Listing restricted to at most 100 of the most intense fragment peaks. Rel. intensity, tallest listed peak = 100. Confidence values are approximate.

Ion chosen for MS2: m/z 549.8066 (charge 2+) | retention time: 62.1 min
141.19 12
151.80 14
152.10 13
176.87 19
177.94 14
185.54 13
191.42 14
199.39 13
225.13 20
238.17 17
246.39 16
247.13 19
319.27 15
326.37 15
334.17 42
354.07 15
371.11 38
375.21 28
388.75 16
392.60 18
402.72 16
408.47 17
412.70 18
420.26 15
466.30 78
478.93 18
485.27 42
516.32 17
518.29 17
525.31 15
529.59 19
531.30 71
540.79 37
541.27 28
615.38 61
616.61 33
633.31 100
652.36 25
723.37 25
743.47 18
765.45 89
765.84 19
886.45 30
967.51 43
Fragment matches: 633.31 is y6 | 765.45 is b8 | 466.30 is b5 | 967.51 is b10 | 334.17 is y3 | 886.45 is y9 | 652.36 is b7 | 247.13 is y2
Plausible peptides:
- VLPGVDALSN(+0.98)I (98%)
Calculated mass: 1097.5968 Da
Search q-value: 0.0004
From protein: Phosphoglycerate kinase 1 (PGK1, P00558)
Neutral mass: 1097.599 Da

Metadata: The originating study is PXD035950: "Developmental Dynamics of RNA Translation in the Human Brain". The sample under study is from Homo sapiens. Cleavage enzyme: trypsin. Peptides were fragmented with CID and the spectra were recorded on LTQ Orbitrap Velos.